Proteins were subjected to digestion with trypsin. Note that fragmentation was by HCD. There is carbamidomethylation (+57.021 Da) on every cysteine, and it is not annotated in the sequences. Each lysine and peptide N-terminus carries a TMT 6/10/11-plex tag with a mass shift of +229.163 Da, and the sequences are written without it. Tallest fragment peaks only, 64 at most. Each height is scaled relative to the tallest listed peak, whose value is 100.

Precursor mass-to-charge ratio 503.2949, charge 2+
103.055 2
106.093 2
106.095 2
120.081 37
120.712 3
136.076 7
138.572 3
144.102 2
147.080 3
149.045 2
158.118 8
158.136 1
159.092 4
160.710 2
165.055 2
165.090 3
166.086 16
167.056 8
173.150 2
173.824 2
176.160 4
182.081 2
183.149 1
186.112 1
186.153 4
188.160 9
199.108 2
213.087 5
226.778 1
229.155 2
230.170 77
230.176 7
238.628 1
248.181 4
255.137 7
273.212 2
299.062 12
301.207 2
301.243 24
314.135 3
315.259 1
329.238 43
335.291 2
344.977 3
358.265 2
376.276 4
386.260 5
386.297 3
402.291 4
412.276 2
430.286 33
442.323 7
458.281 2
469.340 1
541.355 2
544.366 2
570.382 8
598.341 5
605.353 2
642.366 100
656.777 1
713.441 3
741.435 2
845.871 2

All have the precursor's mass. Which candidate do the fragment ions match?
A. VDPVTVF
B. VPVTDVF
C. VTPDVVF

(C)
How many b and y ions match? 3 for A, 3 for B and 5 for C.

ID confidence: 0.90
What each peak is: 642.366 b4 | 230.170 tag ion | 329.238 b1 | 120.081 immonium F | 430.286 b2 | 301.243 a1 | 166.086 y1 | 213.087 PD internal | 402.291 a2 | 314.135 TPD internal | 713.441 a5 | 412.276 b2-H2O | 741.435 b5 | 199.108 TP internal